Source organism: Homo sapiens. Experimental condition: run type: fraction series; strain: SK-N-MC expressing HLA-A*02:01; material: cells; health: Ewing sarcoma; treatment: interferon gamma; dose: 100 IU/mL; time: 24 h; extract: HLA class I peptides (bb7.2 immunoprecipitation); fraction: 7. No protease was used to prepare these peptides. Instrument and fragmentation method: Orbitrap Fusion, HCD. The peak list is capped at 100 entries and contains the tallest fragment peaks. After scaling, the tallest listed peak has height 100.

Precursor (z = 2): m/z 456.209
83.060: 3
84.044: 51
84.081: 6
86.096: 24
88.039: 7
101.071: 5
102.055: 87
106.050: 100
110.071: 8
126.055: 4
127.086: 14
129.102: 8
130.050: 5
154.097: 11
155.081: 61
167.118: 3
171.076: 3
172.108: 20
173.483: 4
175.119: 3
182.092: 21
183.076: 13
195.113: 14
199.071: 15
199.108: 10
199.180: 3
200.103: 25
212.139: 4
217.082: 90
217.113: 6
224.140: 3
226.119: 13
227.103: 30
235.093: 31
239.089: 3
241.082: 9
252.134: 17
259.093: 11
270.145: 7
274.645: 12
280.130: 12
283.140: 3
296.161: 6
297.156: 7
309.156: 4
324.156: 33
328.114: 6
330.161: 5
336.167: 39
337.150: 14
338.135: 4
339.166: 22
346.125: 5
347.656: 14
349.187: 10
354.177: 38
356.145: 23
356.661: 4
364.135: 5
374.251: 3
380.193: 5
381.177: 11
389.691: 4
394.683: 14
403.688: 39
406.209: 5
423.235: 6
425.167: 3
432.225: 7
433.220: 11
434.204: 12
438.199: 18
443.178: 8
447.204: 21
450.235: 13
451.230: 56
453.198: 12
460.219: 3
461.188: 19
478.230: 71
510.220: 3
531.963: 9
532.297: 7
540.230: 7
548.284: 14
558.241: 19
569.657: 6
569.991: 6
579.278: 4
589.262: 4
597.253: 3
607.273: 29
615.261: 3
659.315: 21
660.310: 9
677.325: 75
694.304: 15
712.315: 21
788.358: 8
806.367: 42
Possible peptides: {"QAPGPPEES": "99%"}
Modifications: none
Monoisotopic mass: 910.4032 Da
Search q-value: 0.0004
Assignments: 84.044 imm(E-H2O), 88.039 y1-H2O, 101.071 a1, 102.055 imm(E), 106.050 y1, 127.086 internal PG-CO, 155.081 internal PG, 167.118 internal PP-CO, 172.108 a2, 182.092 b2-H2O, 183.076 b2-NH3, 195.113 internal PP, 199.108 internal PE-CO, 200.103 b2, 217.082 y2-H2O, 226.119 internal APG, 227.103 internal PE, 235.093 y2, 241.082 internal EE-H2O, 252.134 internal PGP, 259.093 internal EE, 280.130 b3-NH3, 297.156 b3, 324.156 internal PPE, 336.167 b4-H2O, 337.150 b4-NH3, 338.135 internal PEE-H2O, 346.125 y3-H2O, 349.187 internal PGPP, 354.177 b4, 356.145 internal PEE, 364.135 y3, 381.177 internal GPPE, 423.235 a5, 433.220 b5-H2O, 434.204 b5-NH3, 443.178 y4-H2O, 447.204 p-H2O++, 451.230 b5, 453.198 internal PPEE, 461.188 y4, 478.230 internal PGPPE, 540.230 y5-H2O, 548.284 b6, 558.241 y5, 597.253 y6-H2O, 607.273 internal PGPPEE, 615.261 y6, 659.315 b7-H2O, 677.325 b7, 694.304 y7-H2O, 712.315 y7, 788.358 b8-H2O, 806.367 b8